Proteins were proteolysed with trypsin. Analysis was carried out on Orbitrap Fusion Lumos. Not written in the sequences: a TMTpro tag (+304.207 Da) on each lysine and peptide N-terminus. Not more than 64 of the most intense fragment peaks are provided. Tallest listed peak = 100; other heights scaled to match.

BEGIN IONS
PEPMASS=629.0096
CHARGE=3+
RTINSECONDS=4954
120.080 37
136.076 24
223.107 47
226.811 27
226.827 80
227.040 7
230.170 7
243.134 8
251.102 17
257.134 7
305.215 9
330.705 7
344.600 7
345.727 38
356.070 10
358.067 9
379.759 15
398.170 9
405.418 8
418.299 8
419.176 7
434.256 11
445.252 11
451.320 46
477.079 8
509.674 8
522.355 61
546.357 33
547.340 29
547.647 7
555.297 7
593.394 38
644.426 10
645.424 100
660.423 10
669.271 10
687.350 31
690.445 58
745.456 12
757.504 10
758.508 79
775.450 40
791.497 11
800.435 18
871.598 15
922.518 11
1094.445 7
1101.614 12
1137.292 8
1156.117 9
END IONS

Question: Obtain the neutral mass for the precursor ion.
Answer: Mass (neutral) 1884.007 Da, computed as (m/z − 1.00728) × 3.

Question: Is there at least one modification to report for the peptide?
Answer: No modifications to list.

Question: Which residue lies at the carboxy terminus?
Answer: Arginine, i.e. R.

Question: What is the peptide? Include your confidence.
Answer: EIIDFYINQGVNR
Estimated confidence: very strong, 99%

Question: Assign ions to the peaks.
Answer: 775.45 b4, 120.08 imm F, 687.35 y6, 547.34 b2, 136.08 imm Y, 800.44 y7, 434.26 b1, 922.52 b5, 445.25 y4, 660.42 b3, 305.22 intact tag